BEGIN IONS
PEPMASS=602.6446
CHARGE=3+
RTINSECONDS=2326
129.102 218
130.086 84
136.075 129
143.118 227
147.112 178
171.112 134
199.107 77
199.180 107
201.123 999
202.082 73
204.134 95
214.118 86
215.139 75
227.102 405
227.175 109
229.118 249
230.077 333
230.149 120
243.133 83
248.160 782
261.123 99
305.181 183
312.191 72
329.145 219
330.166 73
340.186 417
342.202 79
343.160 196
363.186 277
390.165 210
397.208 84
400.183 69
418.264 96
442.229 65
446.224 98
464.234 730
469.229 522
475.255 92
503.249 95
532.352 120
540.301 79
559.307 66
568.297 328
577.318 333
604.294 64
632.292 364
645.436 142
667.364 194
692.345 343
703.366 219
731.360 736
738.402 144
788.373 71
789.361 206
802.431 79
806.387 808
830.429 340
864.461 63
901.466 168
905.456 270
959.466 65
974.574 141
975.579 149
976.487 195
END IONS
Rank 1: YPEIEVVAVNDITDTK, probability 0.99
Formula: C80H128N18O29; Theoretical neutral mass: 1804.9095 Da; Error: +1.4 ppm; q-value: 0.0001; Taxon: Coprothermobacter proteolyticus; Observed mass: 1804.912 Da
Labelled peaks: [(129.102, "y1-H2O+"), (130.086, "y1-NH3+"), (136.075, "immonium Y"), (143.118, "internal-VA-CO"), (147.112, "y1+"), (171.112, "internal-VA"), (199.107, "internal-PE-CO"), (201.123, "internal-EV-CO"), (202.082, "internal-ND-CO"), (214.118, "internal-VN"), (215.139, "internal-IT"), (227.102, "internal-PE"), (229.118, "internal-EV"), (230.077, "internal-ND"), (230.149, "y2-H2O+"), (243.133, "internal-EI"), (248.160, "y2+"), (261.123, "b2+"), (329.145, "internal-VND"), (330.166, "internal-DIT"), (340.186, "internal-PEI"), (342.202, "internal-IEV"), (343.160, "internal-NDI"), (363.186, "y3+"), (390.165, "b3+"), (400.183, "internal-AVND"), (442.229, "internal-VNDI"), (446.224, "y4-H2O+"), (464.234, "y4+"), (469.229, "internal-PEIE"), (475.255, "a4+"), (503.249, "b4+"), (559.307, "y5-H2O+"), (568.297, "internal-PEIEV"), (577.318, "y5+"), (604.294, "a5+"), (632.292, "b5+"), (667.364, "internal-PEIEVV"), (692.345, "y6+"), (703.366, "a6+"), (731.360, "b6+"), (788.373, "y7-H2O+"), (789.361, "y7-NH3+"), (802.431, "a7+"), (806.387, "y7+"), (830.429, "b7+"), (901.466, "b8+"), (905.456, "y8+"), (959.466, "y9-NH3+"), (976.487, "y9+")]

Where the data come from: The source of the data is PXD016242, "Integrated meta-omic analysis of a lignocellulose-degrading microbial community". Recorded for this sample: organism: SEM1b microbial consortium (Ruminiclostridium thermocellum, Coprothermobacter proteolyticus, Methanothermobacter thermautotrophicus and others); material: cells from culture; medium: spruce cellulose medium; time: 13 h. Enzyme: trypsin. The instrument was Q Exactive, and the fragmentation method was HCD.